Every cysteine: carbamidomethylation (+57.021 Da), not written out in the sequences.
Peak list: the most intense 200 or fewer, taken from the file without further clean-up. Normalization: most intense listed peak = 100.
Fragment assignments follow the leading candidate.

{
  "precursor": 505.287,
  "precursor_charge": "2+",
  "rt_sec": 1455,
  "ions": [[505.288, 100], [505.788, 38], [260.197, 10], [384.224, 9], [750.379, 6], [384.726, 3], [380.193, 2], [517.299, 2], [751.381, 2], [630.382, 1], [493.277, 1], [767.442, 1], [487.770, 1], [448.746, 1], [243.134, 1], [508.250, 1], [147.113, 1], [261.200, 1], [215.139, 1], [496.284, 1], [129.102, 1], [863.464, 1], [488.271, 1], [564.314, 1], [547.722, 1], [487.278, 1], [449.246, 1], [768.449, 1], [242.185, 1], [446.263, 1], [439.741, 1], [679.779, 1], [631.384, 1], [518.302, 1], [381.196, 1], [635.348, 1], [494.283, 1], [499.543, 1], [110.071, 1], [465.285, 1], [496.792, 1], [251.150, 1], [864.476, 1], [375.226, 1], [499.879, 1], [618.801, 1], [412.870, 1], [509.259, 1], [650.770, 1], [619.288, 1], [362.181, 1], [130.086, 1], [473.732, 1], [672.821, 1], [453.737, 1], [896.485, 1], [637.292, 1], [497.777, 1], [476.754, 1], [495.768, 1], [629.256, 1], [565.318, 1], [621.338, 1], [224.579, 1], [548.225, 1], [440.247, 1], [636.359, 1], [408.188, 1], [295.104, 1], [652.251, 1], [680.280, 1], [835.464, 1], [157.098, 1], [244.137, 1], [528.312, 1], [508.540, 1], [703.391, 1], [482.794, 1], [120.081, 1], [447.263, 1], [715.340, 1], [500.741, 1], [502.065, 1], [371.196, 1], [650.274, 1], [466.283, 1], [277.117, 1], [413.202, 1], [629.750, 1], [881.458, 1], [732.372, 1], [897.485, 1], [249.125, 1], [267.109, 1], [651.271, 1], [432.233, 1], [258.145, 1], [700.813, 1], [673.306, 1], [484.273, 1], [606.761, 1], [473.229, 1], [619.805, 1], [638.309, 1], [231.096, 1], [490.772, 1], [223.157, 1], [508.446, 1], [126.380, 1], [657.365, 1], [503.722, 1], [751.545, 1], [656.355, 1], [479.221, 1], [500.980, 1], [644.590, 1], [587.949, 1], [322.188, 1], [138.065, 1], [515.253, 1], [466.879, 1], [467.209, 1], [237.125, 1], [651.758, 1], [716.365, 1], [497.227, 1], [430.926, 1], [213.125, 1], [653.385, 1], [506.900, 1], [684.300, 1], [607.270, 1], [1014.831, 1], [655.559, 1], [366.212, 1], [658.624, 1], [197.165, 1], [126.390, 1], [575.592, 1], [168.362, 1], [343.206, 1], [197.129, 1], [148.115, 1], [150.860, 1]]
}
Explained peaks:
147.113,y1
260.197,y2
375.226,y3
446.263,y4
517.299,y5
630.382,y6
767.442,y7
384.224,y7++
896.485,y8
448.746,y8++
243.134,b2
380.193,b3
493.277,b4
564.314,b5
635.348,b6
750.379,b7
863.464,b8
432.233,b8++
129.102,y1-H2O
130.086,y1-NH3
242.185,y2-H2O
439.741,y8-H2O++
362.181,b3-H2O
732.372,b7-H2O
215.139,a2
465.285,a4
835.464,a8
496.284,parent-H2O++
505.288,parent++
223.157,internal-HI-CO
251.150,internal-HI
267.109,internal-EH
322.188,internal-HIA
110.071,immonium H
148.115,y1 M+1
244.137,b2 M+1
261.200,y2 M+1
381.196,b3 M+1
384.726,y7++ M+1
440.247,y8-H2O++ M+1
447.263,y4 M+1
449.246,y8++ M+1
494.283,b4 M+1
505.788,parent++ M+1
518.302,y5 M+1
565.318,b5 M+1
631.384,y6 M+1
751.381,b7 M+1
768.449,y7 M+1
897.485,y8 M+1
Proposed peptide: LEHIAADIK (prob. 99%)
PTMs: none
Molecular formula: C45H76N12O14
Monoisotopic mass: 1008.5604 Da
Matched intensity: 95%
Observed mass: 1008.559 Da
Order not shown by the fragments: none

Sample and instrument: Recorded for this sample: run type: standard. Peptides were fragmented with HCD. No biological sample was used; the peptides were synthesised.